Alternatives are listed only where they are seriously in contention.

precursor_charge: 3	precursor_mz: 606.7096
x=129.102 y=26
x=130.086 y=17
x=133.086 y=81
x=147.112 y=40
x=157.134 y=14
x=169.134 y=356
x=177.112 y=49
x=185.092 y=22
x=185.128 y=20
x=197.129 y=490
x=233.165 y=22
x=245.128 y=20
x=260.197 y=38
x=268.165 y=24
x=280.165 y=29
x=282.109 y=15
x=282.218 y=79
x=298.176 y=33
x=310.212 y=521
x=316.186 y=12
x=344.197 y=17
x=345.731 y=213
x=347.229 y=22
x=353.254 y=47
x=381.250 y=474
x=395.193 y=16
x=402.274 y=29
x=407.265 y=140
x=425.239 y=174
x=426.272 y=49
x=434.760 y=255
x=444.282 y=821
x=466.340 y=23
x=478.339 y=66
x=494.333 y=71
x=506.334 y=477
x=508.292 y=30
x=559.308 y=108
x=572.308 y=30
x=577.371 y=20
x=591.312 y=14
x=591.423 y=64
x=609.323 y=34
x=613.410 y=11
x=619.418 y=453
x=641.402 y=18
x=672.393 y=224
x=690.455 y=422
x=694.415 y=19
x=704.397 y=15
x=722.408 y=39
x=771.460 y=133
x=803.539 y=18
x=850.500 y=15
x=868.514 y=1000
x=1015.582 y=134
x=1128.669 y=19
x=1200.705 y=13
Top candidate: [Delta:H(2)C(2)]-LGIPVIALFPVIDPSLK
Conf.: 0.45
Runners-up: [Delta:H(2)C(2)]-LGIPVLALFPVIDPSLK (0.45)
These differ only by I and L, which have the same mass.
Measured neutral mass: 1817.107 Da
Fragment matches, assuming the first: {"129.102": "y1-H2O", "130.086": "y1-NH3", "147.112": "y1", "157.134": "internal-IA-CO", "169.134": "a2", "185.092": "internal-PS", "185.128": "internal-IA", "197.129": "b2", "245.128": "internal-FP", "260.197": "y2", "268.165": "internal-GIP", "280.165": "internal-PSL-H2O", "282.218": "a3", "298.176": "internal-PSL", "310.212": "b3", "344.197": "internal-FPV", "347.229": "y3", "381.250": "internal-PVIA", "407.265": "b4", "425.239": "internal-PVID", "426.272": "y4-H2O", "434.760": "y8++", "444.282": "y4", "478.339": "a5", "494.333": "internal-PVIAL", "506.334": "b5", "508.292": "y9++", "559.308": "y5", "591.423": "a6", "609.323": "internal-PVIDPS", "619.418": "b6", "641.402": "internal-PVIALF", "672.393": "y6", "690.455": "b7", "771.460": "y7", "803.539": "b8", "850.500": "y8-H2O", "868.514": "y8", "1015.582": "y9", "1128.669": "y10"}

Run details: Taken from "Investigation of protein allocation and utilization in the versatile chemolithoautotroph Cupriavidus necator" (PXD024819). The origin of the sample is Cupriavidus necator H16. Conditions of this sample: strain: H16 (DSM 428); genome: GCA_000009285.2; material: whole cells; setting: chemostat steady state; medium: minimal medium, ammonium limitation (fructose carbon source); dilution rate: 0.25 per hour. Cleavage enzyme: trypsin. Instrument = Q Exactive HF; fragmentation = HCD.